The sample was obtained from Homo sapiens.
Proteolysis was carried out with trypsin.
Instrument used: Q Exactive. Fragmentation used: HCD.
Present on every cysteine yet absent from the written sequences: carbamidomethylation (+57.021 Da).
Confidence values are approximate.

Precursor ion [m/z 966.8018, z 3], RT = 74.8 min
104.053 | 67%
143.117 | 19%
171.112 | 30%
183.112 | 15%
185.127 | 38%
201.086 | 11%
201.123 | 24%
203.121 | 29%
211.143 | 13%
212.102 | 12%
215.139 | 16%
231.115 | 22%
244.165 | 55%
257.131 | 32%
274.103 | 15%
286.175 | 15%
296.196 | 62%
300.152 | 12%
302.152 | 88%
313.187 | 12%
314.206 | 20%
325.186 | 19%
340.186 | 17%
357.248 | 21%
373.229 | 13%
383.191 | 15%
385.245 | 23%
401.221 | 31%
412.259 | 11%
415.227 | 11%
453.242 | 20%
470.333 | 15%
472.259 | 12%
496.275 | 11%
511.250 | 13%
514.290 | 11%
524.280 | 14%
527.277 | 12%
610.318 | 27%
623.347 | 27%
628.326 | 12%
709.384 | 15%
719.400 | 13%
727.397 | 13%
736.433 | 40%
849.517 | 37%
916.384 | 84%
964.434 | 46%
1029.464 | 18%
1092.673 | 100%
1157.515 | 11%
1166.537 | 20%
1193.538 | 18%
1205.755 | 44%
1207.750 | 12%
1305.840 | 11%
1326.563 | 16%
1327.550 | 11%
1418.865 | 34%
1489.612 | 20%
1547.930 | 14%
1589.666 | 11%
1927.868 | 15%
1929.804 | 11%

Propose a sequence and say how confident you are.
GIMVLAGDTLPIEVYCHLPVMCEDR[Label:13C(6)15N(4)] (0.98)

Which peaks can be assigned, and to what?
185.127	y1
300.152	y2
916.384	y7
1029.464	y8
1166.537	y9
1326.563	y10
1489.612	y11
1927.868	y15
964.434	y15²⁺
1157.515	y19²⁺
171.112	b2
302.152	b3
401.221	b4
143.117	a2
274.103	int(GDT)
340.186	int(PIE)
104.053	imm(M)

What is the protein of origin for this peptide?
H/ACA ribonucleoprotein complex subunit 2 (NHP2, Q9NX24), residues 77 to 101.

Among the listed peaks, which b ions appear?
b2, b3 and b4.

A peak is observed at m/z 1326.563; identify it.
m/z 1326.563 is assigned as y10, that is, the last 10 residues (CHLPVMCEDR), charge 1+.